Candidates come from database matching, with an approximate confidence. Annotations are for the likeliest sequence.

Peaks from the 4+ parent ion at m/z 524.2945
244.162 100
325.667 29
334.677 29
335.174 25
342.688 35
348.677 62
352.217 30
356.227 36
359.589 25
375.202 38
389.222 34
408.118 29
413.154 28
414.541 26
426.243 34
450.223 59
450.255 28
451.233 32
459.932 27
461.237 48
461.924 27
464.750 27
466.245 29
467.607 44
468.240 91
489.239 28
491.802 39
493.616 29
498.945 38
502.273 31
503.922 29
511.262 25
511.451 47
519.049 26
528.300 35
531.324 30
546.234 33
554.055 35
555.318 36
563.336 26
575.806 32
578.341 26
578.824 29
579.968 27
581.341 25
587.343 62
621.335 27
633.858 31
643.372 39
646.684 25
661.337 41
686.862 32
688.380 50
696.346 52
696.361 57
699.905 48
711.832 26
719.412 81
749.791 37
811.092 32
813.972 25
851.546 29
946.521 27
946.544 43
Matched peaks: 244.162 [y2]; 719.412 [y6]; 946.544 [y8]; 587.343 [y10^2]; 699.905 [y12^2]; 813.972 [y14^2]; 468.240 [b4]; 696.346 [b6]; 348.677 [b6^2]; 461.237 [b8^2]; 688.380 [b12^2]; 579.968 [b15^3]; 555.318 [y5-17]; 578.341 [y10-18^2]; 450.223 [b4-18]; 356.227 [internal-QVK]; 375.202 [internal-QVF]; 581.341 [internal-PQVKQ]
Plausible peptides:
- AMKHVEPQVKQVFQSLPK (90%)
Mods: none | Molecular formula: C95H156N26O25S | Monoisotopic mass: 2093.1456 Da | Matched intensity: 38% | Bond coverage: 7 of 17 | Protein: Mitochondrial import inner membrane translocase subunit TIM14 (Dnajc19, Q9CQV7) | Residues: 25-42 | Species: Mus musculus

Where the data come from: The sample material stems from Mus musculus. The sample: material: kidney; extract: endogenous peptide extract. The peptides were measured without protease digestion. MS/MS acquired on timsTOF HT.